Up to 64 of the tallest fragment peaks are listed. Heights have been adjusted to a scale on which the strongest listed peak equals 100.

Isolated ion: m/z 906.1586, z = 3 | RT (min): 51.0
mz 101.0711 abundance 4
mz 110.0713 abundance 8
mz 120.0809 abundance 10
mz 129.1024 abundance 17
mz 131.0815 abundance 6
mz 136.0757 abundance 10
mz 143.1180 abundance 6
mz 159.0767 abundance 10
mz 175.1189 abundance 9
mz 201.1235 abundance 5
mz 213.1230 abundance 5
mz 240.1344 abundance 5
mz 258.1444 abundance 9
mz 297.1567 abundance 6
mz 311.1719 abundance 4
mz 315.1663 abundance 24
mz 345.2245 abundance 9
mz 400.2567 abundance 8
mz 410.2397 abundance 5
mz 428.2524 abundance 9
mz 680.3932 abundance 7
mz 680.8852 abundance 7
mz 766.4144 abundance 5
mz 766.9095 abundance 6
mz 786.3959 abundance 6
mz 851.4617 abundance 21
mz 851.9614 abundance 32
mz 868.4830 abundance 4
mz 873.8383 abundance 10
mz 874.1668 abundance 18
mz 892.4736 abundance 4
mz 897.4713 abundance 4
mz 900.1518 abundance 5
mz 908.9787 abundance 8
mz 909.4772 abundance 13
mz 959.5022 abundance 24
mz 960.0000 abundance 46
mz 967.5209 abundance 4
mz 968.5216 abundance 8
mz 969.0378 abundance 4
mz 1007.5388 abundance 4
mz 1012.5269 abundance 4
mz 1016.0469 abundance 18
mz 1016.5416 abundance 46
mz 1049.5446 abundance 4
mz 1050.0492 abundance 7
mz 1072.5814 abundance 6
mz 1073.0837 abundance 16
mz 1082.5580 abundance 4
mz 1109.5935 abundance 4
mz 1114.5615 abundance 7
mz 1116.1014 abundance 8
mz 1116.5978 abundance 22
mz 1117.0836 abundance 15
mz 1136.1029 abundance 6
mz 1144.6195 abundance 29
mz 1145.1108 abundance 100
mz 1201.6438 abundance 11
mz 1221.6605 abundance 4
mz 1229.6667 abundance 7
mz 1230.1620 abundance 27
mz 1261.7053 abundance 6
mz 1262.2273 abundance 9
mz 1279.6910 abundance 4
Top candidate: SAVGIGSLLTDGIGDTLRVSLTEDAVR via the M+1 peak, 45%
Identified fragments:
mz 101.0711 abundance 4 label n/a
mz 110.0713 abundance 8 label n/a
mz 120.0809 abundance 10 label n/a
mz 129.1024 abundance 17 label n/a
mz 131.0815 abundance 6 label a2
mz 136.0757 abundance 10 label n/a
mz 143.1180 abundance 6 label n/a
mz 159.0767 abundance 10 label b2
mz 175.1189 abundance 9 label y1
mz 201.1235 abundance 5 label n/a
mz 213.1230 abundance 5 label n/a
mz 240.1344 abundance 5 label b3-H2O
mz 258.1444 abundance 9 label b3
mz 297.1567 abundance 6 label b4-H2O
mz 311.1719 abundance 4 label n/a
mz 315.1663 abundance 24 label b4
mz 345.2245 abundance 9 label y3
mz 400.2567 abundance 8 label a5
mz 410.2397 abundance 5 label b5-H2O
mz 428.2524 abundance 9 label b5
mz 680.3932 abundance 7 label y12++
mz 680.8852 abundance 7 label n/a
mz 766.4144 abundance 5 label y14++
mz 766.9095 abundance 6 label y14++ 13C
mz 786.3959 abundance 6 label y7-NH3
mz 851.4617 abundance 21 label y16++
mz 851.9614 abundance 32 label y16++ 13C
mz 868.4830 abundance 4 label n/a
mz 873.8383 abundance 10 label n/a
mz 874.1668 abundance 18 label n/a
mz 892.4736 abundance 4 label n/a
mz 897.4713 abundance 4 label n/a
mz 900.1518 abundance 5 label parent-NH3+++
mz 908.9787 abundance 8 label y17++
mz 909.4772 abundance 13 label y17++ 13C
mz 959.5022 abundance 24 label y18++
mz 960.0000 abundance 46 label y18++ 13C
mz 967.5209 abundance 4 label n/a
mz 968.5216 abundance 8 label n/a
mz 969.0378 abundance 4 label n/a
mz 1007.5388 abundance 4 label y19-NH3++
mz 1012.5269 abundance 4 label n/a
mz 1016.0469 abundance 18 label y19++
mz 1016.5416 abundance 46 label y19++ 13C
mz 1049.5446 abundance 4 label n/a
mz 1050.0492 abundance 7 label n/a
mz 1072.5814 abundance 6 label y20++
mz 1073.0837 abundance 16 label y20++ 13C
mz 1082.5580 abundance 4 label n/a
mz 1109.5935 abundance 4 label n/a
mz 1114.5615 abundance 7 label n/a
mz 1116.1014 abundance 8 label y21++
mz 1116.5978 abundance 22 label y21++ 13C
mz 1117.0836 abundance 15 label n/a
mz 1136.1029 abundance 6 label y22-NH3++
mz 1144.6195 abundance 29 label y22++
mz 1145.1108 abundance 100 label n/a
mz 1201.6438 abundance 11 label n/a
mz 1221.6605 abundance 4 label b25++
mz 1229.6667 abundance 7 label y24++
mz 1230.1620 abundance 27 label y24++ 13C
mz 1261.7053 abundance 6 label n/a
mz 1262.2273 abundance 9 label n/a
mz 1279.6910 abundance 4 label n/a

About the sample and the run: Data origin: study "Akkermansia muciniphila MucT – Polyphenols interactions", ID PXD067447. The specimen is from Akkermansia muciniphila ATCC BAA-835. Sample conditions: strain: MucT (ATCC BAA-835); material: cells; medium: basal medium; treatment: vehicle control; time: 12 h. The proteins underwent trypsin digestion. Mass spectrometer: Orbitrap Exploris 480. Fragmentation method: HCD.